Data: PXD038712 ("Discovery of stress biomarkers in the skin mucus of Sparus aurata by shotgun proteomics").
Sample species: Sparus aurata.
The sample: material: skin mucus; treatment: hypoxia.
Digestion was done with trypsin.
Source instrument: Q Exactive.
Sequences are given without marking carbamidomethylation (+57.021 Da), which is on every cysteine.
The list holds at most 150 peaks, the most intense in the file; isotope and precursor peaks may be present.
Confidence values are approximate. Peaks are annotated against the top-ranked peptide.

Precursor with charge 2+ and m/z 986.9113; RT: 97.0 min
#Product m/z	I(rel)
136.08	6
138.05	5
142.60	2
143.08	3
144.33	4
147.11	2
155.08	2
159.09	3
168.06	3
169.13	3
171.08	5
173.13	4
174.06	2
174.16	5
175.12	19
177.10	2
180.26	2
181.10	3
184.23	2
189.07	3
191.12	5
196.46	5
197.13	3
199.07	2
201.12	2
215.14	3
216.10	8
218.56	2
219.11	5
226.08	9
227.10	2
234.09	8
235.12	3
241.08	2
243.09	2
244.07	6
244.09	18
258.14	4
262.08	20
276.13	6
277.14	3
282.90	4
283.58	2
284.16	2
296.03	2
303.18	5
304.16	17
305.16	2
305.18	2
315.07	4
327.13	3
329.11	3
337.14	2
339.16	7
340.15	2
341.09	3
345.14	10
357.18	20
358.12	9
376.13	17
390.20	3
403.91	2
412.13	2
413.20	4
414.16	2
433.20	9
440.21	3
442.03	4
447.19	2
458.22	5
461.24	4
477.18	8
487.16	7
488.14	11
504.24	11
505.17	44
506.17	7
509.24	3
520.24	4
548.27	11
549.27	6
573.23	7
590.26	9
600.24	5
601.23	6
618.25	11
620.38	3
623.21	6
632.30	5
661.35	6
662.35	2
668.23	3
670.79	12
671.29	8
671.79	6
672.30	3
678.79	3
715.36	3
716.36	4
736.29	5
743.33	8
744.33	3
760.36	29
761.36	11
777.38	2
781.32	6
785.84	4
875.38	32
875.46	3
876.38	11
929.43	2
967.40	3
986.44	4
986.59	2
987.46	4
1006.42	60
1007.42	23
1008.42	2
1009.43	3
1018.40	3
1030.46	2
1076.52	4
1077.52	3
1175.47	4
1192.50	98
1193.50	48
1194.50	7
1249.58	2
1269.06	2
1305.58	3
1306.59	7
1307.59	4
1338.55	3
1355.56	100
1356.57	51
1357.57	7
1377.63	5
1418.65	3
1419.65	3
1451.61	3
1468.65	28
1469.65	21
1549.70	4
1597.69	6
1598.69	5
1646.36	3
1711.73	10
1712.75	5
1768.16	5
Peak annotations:
- 136.08: imm Y
- 159.09: imm W
- 175.12: y1
- 216.10: int TN
- 226.08: int NE-H2O
- 234.09: a2
- 244.07: b2-H2O
- 244.09: int NE
- 262.08: b2
- 304.16: y2
- 305.16: y2 iso1
- 327.13: int TNE-H2O
- 339.16: int NEL-H2O
- 345.14: int TNE
- 357.18: int NEL
- 358.12: b3-H2O
- 376.13: b3
- 433.20: y3
- 458.22: int TNEL
- 477.18: a4
- 487.16: b4-H2O
- 488.14: b4-NH3
- 504.24: y4
- 505.17: b4
- 506.17: b4 iso1
- 520.24: int NELY
- 590.26: a5
- 600.24: b5-H2O
- 601.23: b5-NH3
- 618.25: b5
- 632.30: y5
- 743.33: y6-NH3
- 744.33: y6-NH3 iso1
- 760.36: y6
- 761.36: y6 iso1
- 781.32: b6
- 875.38: y7
- 876.38: y7 iso1
- 967.40: b7
- 1006.42: y8
- 1007.42: y8 iso1
- 1008.42: y8 iso2
- 1009.43: y8 iso3
- 1175.47: y9-NH3
- 1192.50: y9
- 1193.50: y9 iso1
- 1194.50: y9 iso2
- 1355.56: y10
- 1356.57: y10 iso1
- 1357.57: y10 iso2
- 1451.61: y11-NH3
- 1468.65: y11
- 1469.65: y11 iso1
- 1597.69: y12
- 1598.69: y12 iso1
- 1711.73: y13
Peptide call: CTNELYWMDQQAEER
Probability correct: 99%
Monoisotopic mass: 1971.8091 Da
Share of listed intensity explained: 73%
Cleavages seen: 13 of 14
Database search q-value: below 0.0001
Source protein: Periplakin (PPL, A0A671V0I1)
Residues: 218-232
Species: Sparus aurata
Neutral mass: 1971.808 Da
Residues whose order the peaks leave open: C1-T2